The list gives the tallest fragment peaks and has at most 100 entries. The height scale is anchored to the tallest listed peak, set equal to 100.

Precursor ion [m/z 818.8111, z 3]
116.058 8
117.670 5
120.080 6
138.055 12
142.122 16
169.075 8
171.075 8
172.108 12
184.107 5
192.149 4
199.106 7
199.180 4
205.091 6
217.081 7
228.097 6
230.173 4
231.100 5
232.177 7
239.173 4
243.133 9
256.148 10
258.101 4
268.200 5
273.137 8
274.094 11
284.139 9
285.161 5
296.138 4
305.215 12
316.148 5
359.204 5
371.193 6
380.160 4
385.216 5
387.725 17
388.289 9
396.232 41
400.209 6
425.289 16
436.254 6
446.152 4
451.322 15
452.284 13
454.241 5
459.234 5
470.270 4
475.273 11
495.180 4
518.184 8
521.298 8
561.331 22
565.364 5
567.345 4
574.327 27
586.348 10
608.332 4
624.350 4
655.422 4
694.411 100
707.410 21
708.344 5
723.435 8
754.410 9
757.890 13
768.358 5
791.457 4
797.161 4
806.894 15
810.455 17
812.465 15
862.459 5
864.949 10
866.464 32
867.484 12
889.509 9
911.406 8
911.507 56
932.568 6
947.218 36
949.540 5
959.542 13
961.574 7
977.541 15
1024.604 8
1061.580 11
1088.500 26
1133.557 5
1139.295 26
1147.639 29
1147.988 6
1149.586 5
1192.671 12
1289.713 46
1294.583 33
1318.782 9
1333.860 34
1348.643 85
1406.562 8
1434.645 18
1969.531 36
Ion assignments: immonium F at 120.080, cleaved tag at 305.215, y1 at 451.322, b1 at 452.284, int(PWLG) at 454.241, b2 at 565.364, int(PWLGLG) at 624.350, b3 at 694.411, y4 at 723.435, b4 at 791.457, y5 at 810.455, y6 at 911.507, a5 at 949.540, b5-H2O at 959.542, b5 at 977.541, y7 at 1024.604, b7 at 1147.639
Possible peptides:
1. [TMTpro]-FLEPWLGLGLLTSTGNK[TMTpro] [confident]
Modified residues: a TMTpro tag on the N-terminus and a TMTpro tag on K17
Precursor error: -2.6 ppm
Matched intensity: 24%
Bond coverage: 11 of 16
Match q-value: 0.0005
Species: Homo sapiens
Order not fixed by the main ion series: L6-G7, L8-L10, T14-N16

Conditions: The sample is from Homo sapiens. Sample conditions: run type: fraction series; material: spinal cord tissue; extract: high-pH reversed-phase peptide fraction; fraction: 60. Cleavage enzyme: trypsin. Spectra were recorded on Orbitrap Astral using HCD fragmentation.